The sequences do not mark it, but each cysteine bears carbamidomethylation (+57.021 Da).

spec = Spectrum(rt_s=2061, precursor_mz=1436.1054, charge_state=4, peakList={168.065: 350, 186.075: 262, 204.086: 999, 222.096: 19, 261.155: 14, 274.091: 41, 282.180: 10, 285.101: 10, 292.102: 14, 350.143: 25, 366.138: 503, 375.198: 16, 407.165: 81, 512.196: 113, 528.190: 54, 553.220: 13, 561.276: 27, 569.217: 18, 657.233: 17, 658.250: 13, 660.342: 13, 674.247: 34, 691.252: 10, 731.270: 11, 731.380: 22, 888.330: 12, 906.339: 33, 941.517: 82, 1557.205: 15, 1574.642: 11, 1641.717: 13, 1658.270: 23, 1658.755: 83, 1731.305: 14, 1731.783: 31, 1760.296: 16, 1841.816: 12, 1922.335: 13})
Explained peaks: none made
Peptide: no confident match
Observed mass: 5740.392 Da

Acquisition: Enzyme: trypsin. For these spectra the fragmentation method was HCD.